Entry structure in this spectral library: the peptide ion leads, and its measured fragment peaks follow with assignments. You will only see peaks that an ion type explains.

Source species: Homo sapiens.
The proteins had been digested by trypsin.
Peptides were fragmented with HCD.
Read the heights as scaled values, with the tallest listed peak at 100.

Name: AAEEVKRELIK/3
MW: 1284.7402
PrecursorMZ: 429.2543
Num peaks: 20
102.055 16 E immonium
115.087 97 a2
129.102 59 y1-H2O
130.086 39 y1-NH3
143.082 54 b2
147.113 52 y1
173.092 12 internal AE-CO
201.087 15 internal AE
260.197 10 y2
405.577 12 y10+++
443.298 16 y7++
498.814 9 y8-H2O++
499.303 9 y8-NH3++
507.819 33 y8++
563.336 46 y9-H2O++
572.340 100 y9++
598.853 11 y10-H2O++
607.859 78 y10++
640.413 6 y5-H2O
786.515 7 y6
Est. probability: 0.99

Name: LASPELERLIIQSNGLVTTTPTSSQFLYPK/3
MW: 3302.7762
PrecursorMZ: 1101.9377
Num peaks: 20
244.166 17 y2
407.230 12 y3
584.305 7 y10++
667.380 5 y5
811.450 17 b15++
896.471 9 b8
969.499 5 y8
1009.570 11 b9
1122.652 33 b10
1167.605 100 y10
1235.734 32 b11
1268.649 25 y11
1363.799 19 b12
1369.696 20 y12
1450.832 6 b13
1470.748 49 y13
1569.816 22 y14
1621.889 8 b15
1734.966 11 b16
1834.052 8 b17
Est. probability: 0.99

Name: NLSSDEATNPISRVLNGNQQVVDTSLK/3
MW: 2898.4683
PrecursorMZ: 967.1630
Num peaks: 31
200.139 100 a2
211.108 10 b2-NH3
228.134 64 b2
297.157 10 b3-H2O
315.166 10 b3
347.229 9 y3
448.276 38 y4
563.304 26 y5
662.373 28 y6
761.441 20 y7
889.501 12 y8
984.550 29 y18++
985.046 65 y18++ iso1
1041.575 15 y19++
1042.068 28 y19++ iso1
1083.583 8 y20-NH3++
1092.097 17 y20++
1092.592 39 y20++ iso1
1127.611 16 y21++
1128.107 29 y21++ iso1
1188.621 38 y11
1192.138 12 y22++
1284.654 10 y12-H2O
1293.173 23 y24++
1302.665 22 y12
1303.665 25 y12 iso1
1328.176 17 y25-NH3++
1336.687 52 y25++
1415.741 9 y13
1416.742 13 y13 iso1
1484.733 9 b14
Est. probability: 0.99

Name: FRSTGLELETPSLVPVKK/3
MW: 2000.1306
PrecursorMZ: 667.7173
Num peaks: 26
147.113 10 y1
185.092 7 internal PS
197.129 7 internal VP
243.133 9 internal LE
275.208 11 y2
298.176 7 internal PSL
325.223 18 internal PVK
396.206 6 b7++
434.287 33 y8++
471.329 68 y4
484.812 7 y9++
570.398 12 y5
662.366 25 b6
683.482 8 y6
763.413 9 a7
770.515 23 y7
791.405 100 b7
867.567 96 y8
904.489 41 b8
968.615 22 y9
1005.539 24 a9
1033.533 57 b9
1097.661 10 y10
1106.586 11 a10
1116.565 11 b10-H2O
1134.582 27 b10
Est. probability: 0.99